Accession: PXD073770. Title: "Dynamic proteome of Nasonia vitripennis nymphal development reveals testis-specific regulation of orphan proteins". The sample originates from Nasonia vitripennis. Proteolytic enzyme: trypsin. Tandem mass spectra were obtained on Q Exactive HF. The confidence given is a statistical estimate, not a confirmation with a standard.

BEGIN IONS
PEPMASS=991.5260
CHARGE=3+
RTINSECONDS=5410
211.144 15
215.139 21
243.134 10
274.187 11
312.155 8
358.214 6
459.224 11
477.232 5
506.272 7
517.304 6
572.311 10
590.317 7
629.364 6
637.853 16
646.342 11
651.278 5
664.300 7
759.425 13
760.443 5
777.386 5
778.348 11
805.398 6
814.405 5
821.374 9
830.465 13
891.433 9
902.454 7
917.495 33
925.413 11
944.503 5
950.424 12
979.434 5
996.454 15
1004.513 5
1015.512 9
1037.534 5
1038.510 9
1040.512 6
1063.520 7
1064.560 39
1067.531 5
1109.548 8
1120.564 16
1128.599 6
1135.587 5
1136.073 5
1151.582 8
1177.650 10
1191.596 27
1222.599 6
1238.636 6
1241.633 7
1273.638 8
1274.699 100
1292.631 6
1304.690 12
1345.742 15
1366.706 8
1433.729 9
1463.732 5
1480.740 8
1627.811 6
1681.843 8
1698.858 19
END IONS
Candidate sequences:
#1 ELSFILPHNSVENFAPLFSAIEQEIK (0.90)
Modified residues: none; Formula: C138H210N32O41; Theoretical neutral mass: 2971.5331 Da; Intensity explained: 62%; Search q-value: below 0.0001; Measured neutral mass: 2971.556 Da; Order not fixed by the main ion series: E1-L2, S3-F4, P7-E12, Q23-K26
Annotated peaks:
y11: 1274.699
y9: 1064.560
y8: 917.495
a2: 215.139
b15: 1698.858
b10-H2O: 1120.564
y11(2+): 637.853
internal-LP: 211.144
y12: 1345.742
y7: 830.465
y6: 759.425
y5: 646.342
b4-H2O: 459.224
b2: 243.134
y10: 1177.650
b5-H2O: 572.311
b12: 1366.706
b3-H2O: 312.155
b13: 1480.740
b15-NH3: 1681.843
b5: 590.317
b19-NH3(2+): 1063.520
y4: 517.304
internal-PLF: 358.214
b14: 1627.811
internal-PLFSAI: 629.364
b14-H2O(2+): 805.398
b4: 477.232
b14(2+): 814.405
b13-NH3: 1463.732
y20(2+): 1135.587